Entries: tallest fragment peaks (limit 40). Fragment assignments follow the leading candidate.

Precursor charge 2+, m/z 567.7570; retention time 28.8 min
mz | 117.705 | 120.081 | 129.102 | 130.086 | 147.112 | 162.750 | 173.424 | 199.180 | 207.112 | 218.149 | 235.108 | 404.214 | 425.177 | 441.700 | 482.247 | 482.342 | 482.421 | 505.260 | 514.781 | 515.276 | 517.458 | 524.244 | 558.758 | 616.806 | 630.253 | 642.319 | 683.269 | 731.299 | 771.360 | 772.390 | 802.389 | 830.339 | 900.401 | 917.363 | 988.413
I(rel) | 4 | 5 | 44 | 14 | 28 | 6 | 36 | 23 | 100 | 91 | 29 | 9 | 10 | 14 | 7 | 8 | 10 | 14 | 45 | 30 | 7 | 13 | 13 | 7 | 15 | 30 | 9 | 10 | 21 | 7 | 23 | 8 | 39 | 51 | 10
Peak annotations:
  147.112 y1
  218.149 y2
  404.214 y4
  505.260 y5
  642.319 y6
  771.360 y7
  900.401 y8
  524.244 y9++
  235.108 b2
  630.253 b5
  731.299 b6
  917.363 b8
  129.102 y1-H2O
  130.086 y1-NH3
  441.700 y8-H2O++
  207.112 a2
  558.758 precursor-H2O++
  425.177 int HTAD
  120.081 imm. F
Suggested sequence: SFEEHTADAK
Estimated probability: 99%
PTMs: none
Molecular formula: C48H71N13O19
Theoretical neutral mass: 1133.4989 Da
Matched intensity: 70%
Bonds covered: 8 of 9
Protein match: ATP synthase, subunit E (CLOSTASPAR_06654, C0DBJ9)
Position in protein: 39-48
Taxon: [Clostridium] asparagiforme
Observed mass: 1133.499 Da
Residues the ladder does not order: A7-D8

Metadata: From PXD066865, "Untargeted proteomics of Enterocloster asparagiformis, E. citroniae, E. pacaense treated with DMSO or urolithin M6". Sample conditions: material: cell lysate; treatment: vehicle (DMSO); time: 4 h. The digestion used trypsin. MS used: Orbitrap Fusion.